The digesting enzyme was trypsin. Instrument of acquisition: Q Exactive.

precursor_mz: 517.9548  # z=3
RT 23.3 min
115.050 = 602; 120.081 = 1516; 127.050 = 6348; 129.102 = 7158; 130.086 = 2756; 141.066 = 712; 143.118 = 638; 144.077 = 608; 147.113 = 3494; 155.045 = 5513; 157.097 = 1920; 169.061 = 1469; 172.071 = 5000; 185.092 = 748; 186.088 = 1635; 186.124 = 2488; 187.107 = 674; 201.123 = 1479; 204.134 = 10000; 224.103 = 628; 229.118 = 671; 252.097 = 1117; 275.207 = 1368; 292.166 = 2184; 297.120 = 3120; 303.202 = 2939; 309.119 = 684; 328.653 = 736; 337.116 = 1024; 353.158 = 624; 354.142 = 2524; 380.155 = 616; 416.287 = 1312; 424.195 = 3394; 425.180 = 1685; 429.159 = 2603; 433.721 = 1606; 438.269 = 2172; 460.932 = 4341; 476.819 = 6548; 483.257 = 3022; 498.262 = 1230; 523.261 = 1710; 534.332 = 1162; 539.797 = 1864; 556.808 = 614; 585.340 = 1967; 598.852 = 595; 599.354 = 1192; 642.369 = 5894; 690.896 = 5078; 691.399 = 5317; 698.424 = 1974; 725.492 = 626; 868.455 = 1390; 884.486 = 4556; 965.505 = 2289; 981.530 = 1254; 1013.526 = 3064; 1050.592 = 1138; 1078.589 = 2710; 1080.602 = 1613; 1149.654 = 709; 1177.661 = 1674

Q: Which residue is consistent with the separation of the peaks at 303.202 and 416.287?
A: A difference of 113.085 is observed; it matches leucine or isoleucine (L/I), residue mass 113.084.

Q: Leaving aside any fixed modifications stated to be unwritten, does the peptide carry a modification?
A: No modification to report.

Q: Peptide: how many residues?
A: 15 residues in total.

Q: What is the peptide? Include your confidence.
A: GNPSEDARPIVLVGK
Match confidence: 0.99

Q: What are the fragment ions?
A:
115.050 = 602 unassigned; 120.081 = 1516 unassigned; 127.050 = 6348 unassigned; 129.102 = 7158 y1-H2O+; 130.086 = 2756 y1-NH3+; 141.066 = 712 unassigned; 143.118 = 638 unassigned; 144.077 = 608 a2+; 147.113 = 3494 y1+; 155.045 = 5513 b2-NH3+; 157.097 = 1920 unassigned; 169.061 = 1469 unassigned; 172.071 = 5000 b2+; 185.092 = 748 unassigned; 186.088 = 1635 unassigned; 186.124 = 2488 y2-H2O+; 187.107 = 674 y2-NH3+; 201.123 = 1479 unassigned; 204.134 = 10000 y2+; 224.103 = 628 unassigned; 229.118 = 671 unassigned; 252.097 = 1117 b3-NH3+; 275.207 = 1368 unassigned; 292.166 = 2184 unassigned; 297.120 = 3120 unassigned; 303.202 = 2939 y3+; 309.119 = 684 unassigned; 328.653 = 736 unassigned; 337.116 = 1024 unassigned; 353.158 = 624 unassigned; 354.142 = 2524 unassigned; 380.155 = 616 unassigned; 416.287 = 1312 y4+; 424.195 = 3394 unassigned; 425.180 = 1685 unassigned; 429.159 = 2603 int. PSED; 433.721 = 1606 unassigned; 438.269 = 2172 unassigned; 460.932 = 4341 y13+++; 476.819 = 6548 y9++; 483.257 = 3022 unassigned; 498.262 = 1230 unassigned; 523.261 = 1710 unassigned; 534.332 = 1162 y10++; 539.797 = 1864 unassigned; 556.808 = 614 unassigned; 585.340 = 1967 unassigned; 598.852 = 595 y11++; 599.354 = 1192 unassigned; 642.369 = 5894 y12++; 690.896 = 5078 y13++; 691.399 = 5317 y13++ isotope; 698.424 = 1974 unassigned; 725.492 = 626 y7+; 868.455 = 1390 unassigned; 884.486 = 4556 unassigned; 965.505 = 2289 unassigned; 981.530 = 1254 unassigned; 1013.526 = 3064 unassigned; 1050.592 = 1138 unassigned; 1078.589 = 2710 unassigned; 1080.602 = 1613 unassigned; 1149.654 = 709 unassigned; 1177.661 = 1674 unassigned